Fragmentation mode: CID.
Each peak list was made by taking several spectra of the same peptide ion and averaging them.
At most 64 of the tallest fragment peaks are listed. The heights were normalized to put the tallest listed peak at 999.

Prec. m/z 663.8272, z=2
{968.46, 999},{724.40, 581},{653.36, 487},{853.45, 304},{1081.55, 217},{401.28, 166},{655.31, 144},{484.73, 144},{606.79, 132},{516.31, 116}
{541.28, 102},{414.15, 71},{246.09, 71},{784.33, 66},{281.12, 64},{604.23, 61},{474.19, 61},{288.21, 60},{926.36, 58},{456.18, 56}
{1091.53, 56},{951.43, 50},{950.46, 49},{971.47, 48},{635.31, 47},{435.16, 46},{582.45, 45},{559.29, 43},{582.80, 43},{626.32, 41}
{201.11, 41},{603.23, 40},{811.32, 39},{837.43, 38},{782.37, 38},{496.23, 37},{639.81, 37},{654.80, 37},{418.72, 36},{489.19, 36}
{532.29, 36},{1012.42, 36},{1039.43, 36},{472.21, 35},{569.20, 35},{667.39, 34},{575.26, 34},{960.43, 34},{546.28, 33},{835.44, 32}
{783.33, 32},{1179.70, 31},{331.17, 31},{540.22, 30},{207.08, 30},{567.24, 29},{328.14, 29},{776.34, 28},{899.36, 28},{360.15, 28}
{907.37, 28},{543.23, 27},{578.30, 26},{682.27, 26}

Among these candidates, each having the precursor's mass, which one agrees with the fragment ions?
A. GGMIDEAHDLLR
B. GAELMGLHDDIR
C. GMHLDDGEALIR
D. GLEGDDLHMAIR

Candidate A. b and y ions matched in the spectrum: 18 for A, 4 for B, 5 for C and 4 for D.

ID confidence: 99%
Peak annotations: 246.09 is b3 | 288.21 is y2 | 360.15 is int MID | 401.28 is y3 | 418.72 is y7-NH3++ | 456.18 is b5-H2O | 474.19 is b5 | 484.73 is y8++ | 489.19 is int MIDE | 516.31 is y4 | 541.28 is y9++ | 603.23 is b6 | 606.79 is y10++ | 626.32 is y11-H2O++ | 635.31 is y11++ | 653.36 is y5 | 654.80 is precursor-H2O++ | 655.31 is precursor-NH3++ | 724.40 is y6 | 783.33 is a8 | 811.32 is b8 | 835.44 is y7-H2O | 853.45 is y7 | 926.36 is b9 | 950.46 is y8-H2O | 951.43 is y8-NH3 | 968.46 is y8 | 1039.43 is b10 | 1081.55 is y9